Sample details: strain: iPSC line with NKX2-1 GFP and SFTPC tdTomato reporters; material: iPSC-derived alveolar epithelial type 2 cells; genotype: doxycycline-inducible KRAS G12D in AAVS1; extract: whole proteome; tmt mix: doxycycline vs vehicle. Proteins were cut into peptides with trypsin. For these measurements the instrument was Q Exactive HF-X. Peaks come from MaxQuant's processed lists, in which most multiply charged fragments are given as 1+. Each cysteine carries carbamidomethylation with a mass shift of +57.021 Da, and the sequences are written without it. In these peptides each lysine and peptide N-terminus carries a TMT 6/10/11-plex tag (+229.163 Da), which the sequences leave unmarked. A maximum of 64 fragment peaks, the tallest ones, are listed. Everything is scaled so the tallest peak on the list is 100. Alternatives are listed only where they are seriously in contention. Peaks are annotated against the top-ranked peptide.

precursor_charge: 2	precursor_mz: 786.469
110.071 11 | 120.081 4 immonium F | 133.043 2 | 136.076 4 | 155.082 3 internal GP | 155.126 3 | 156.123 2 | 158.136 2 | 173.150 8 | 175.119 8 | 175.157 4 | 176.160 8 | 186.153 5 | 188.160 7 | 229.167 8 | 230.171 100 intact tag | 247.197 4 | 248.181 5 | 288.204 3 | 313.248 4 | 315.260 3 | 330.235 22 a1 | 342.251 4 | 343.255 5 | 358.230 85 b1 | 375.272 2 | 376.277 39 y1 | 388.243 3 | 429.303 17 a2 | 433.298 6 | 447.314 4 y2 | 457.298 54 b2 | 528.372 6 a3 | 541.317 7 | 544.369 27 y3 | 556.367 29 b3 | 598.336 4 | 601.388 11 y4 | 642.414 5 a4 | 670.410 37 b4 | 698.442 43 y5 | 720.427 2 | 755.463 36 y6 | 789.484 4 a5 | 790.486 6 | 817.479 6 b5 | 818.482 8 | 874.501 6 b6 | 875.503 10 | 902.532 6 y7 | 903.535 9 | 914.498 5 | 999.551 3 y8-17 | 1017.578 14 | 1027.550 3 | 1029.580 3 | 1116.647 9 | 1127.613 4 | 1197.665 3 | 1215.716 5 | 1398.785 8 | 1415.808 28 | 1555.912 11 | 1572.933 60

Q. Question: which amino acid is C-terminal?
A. It is lysine (K).

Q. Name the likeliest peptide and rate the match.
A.
- QVVNFGPGPAK: 99%

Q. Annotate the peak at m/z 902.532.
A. The peak at m/z 902.532 comes from y7, that is, the last 7 residues (FGPGPAK), charge 1+.

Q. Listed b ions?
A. b1, b2, b3, b4, b5 and b6.